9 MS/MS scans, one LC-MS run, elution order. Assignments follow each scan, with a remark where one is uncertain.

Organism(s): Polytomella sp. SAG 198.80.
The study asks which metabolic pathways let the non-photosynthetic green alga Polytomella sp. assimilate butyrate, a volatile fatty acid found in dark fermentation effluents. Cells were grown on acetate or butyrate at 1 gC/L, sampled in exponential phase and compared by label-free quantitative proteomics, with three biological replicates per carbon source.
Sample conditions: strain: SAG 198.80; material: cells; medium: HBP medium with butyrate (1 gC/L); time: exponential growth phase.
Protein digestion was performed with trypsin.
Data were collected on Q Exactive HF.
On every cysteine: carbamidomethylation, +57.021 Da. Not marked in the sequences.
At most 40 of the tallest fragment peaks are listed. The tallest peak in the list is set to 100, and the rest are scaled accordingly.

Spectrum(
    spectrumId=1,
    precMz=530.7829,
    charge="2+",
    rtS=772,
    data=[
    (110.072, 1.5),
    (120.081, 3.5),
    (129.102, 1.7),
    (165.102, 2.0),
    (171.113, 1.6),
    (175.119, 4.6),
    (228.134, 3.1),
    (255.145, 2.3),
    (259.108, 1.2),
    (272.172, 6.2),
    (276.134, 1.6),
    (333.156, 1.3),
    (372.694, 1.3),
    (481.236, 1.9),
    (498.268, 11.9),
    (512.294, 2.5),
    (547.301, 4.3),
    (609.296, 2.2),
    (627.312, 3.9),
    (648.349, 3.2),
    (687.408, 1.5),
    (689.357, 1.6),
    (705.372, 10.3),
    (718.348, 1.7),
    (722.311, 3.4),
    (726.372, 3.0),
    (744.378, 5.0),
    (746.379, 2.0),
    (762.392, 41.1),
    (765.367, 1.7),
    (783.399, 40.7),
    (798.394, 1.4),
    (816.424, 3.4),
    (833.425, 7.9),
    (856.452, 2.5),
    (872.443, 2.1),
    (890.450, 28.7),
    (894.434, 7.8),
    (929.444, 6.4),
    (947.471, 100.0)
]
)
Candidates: no confident match

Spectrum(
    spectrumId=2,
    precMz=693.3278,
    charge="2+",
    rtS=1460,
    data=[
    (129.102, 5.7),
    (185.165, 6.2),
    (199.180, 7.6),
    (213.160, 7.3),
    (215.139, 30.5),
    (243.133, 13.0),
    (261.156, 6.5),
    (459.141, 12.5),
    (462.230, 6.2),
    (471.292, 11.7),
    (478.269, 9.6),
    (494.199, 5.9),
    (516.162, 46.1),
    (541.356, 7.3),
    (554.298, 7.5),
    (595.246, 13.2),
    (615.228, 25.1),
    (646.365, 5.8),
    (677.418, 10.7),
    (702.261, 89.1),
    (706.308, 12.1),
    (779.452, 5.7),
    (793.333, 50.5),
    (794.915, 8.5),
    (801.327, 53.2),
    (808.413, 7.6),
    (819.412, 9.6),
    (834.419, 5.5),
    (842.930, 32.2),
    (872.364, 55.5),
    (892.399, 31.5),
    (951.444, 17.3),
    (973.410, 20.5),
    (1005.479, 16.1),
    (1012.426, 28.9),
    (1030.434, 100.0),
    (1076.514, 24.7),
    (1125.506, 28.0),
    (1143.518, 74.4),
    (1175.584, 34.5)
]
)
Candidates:
  FLNDTEEYLNK | outside chance
Matched peaks:
ion	m/z
y1-18	129.10
b2	261.16
b8	1012.43
b9	1125.51

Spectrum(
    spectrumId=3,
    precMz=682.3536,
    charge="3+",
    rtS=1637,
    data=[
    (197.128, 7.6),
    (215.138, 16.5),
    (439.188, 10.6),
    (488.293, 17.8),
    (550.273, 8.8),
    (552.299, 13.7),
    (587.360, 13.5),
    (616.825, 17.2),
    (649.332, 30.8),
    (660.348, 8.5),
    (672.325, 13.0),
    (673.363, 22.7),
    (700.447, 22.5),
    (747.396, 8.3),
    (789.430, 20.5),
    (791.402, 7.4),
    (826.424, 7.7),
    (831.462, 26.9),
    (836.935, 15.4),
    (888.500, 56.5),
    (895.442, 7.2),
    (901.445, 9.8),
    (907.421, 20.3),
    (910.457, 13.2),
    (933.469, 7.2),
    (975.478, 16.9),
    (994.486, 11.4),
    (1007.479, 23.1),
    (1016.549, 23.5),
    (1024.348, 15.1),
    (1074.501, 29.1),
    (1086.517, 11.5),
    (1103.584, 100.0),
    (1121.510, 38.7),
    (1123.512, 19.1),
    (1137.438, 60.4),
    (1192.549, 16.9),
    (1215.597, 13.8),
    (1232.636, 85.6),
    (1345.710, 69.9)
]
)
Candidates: no confident match

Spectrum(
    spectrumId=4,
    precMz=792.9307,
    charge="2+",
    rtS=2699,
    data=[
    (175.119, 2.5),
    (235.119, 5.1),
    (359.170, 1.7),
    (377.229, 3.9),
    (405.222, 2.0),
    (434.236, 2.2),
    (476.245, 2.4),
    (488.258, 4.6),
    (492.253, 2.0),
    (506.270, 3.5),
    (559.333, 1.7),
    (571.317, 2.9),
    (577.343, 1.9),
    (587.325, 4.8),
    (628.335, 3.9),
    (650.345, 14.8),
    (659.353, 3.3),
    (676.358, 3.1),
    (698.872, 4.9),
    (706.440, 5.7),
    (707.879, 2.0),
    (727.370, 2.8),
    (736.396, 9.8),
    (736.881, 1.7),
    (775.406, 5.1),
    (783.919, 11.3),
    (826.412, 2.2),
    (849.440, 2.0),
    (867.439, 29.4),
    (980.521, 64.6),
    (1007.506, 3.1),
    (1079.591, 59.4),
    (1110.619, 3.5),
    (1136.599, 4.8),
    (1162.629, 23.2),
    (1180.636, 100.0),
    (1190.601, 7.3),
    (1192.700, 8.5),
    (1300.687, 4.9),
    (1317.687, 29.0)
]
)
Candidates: no confident match

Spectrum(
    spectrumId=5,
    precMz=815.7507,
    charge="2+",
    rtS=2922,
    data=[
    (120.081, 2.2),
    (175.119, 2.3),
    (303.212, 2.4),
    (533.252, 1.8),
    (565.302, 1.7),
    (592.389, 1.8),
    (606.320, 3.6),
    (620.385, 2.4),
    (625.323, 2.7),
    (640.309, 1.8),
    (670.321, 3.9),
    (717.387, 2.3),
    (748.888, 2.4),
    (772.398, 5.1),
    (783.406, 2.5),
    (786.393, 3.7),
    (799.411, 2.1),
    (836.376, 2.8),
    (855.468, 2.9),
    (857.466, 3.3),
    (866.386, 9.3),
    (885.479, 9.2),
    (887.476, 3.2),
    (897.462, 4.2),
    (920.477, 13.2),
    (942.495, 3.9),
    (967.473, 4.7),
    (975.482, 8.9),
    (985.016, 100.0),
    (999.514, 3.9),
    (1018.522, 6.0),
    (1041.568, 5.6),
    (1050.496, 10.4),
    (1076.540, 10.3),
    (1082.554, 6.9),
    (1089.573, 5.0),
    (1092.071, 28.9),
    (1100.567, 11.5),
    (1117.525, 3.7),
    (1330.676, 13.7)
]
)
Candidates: no confident match
Some peaks fit a peptide that may have been co-isolated: LRPEEFIGGTFTISNLGM(ox)YGVK, charge 3, m/z 815.75; its peaks: y6 670.32, b6 772.40, y7 783.41, b7 885.48, b10 1100.57

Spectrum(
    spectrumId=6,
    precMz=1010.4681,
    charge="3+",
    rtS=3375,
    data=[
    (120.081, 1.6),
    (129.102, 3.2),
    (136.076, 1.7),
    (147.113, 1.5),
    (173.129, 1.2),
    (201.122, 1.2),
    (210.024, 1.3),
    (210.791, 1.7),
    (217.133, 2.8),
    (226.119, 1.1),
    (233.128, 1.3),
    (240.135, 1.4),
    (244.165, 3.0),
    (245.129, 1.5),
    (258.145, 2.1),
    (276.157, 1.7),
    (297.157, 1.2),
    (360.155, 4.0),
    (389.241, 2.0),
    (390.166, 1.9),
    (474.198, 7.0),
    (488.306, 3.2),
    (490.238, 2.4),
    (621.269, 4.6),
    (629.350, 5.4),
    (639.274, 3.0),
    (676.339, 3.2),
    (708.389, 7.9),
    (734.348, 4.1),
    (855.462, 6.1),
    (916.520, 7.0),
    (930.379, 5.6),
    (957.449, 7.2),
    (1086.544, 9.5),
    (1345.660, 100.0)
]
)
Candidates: unassigned

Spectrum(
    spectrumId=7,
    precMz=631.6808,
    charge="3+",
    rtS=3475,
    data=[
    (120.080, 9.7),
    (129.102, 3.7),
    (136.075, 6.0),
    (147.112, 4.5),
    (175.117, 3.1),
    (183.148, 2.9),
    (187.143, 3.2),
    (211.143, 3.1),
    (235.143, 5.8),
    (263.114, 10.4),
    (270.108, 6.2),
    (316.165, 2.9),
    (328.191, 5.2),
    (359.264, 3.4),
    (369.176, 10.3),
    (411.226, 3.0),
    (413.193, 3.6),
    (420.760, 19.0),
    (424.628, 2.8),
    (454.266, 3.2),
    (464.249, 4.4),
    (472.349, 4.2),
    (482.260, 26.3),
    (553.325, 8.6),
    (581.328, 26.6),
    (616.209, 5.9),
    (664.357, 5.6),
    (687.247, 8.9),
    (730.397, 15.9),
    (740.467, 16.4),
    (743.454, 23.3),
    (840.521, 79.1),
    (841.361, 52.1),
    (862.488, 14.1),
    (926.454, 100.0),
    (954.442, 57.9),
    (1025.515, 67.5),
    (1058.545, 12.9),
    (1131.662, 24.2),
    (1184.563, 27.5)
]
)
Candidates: no reliable match

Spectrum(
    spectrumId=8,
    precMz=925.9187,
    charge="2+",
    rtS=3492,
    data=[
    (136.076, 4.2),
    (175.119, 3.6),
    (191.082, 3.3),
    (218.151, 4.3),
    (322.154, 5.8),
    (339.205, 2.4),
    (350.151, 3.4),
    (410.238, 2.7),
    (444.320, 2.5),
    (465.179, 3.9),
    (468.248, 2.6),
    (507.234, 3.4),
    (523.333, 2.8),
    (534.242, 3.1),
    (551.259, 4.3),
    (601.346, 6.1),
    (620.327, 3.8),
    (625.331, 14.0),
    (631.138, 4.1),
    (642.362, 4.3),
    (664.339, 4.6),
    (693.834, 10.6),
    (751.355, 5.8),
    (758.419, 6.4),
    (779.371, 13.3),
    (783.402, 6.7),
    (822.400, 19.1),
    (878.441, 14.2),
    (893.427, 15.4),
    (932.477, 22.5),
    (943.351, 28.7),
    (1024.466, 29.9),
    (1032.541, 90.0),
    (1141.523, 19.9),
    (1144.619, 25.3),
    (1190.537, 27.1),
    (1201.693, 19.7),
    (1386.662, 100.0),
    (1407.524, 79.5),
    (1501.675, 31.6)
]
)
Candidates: unknown

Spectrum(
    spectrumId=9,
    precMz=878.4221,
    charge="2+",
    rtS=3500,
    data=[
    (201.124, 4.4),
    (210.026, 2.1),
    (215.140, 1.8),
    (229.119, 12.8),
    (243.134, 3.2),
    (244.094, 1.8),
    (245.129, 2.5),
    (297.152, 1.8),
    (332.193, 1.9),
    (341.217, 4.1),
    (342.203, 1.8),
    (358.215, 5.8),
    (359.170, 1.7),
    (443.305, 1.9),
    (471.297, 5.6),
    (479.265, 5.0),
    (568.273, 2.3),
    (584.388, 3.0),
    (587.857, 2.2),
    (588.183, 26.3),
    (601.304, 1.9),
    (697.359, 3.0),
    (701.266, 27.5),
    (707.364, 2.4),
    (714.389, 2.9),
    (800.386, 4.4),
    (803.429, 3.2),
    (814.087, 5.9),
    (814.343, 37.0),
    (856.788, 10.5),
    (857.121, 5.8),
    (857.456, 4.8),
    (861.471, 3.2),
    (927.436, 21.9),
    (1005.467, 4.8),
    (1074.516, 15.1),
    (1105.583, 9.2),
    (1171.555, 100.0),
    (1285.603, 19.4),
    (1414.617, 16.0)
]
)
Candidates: no confident match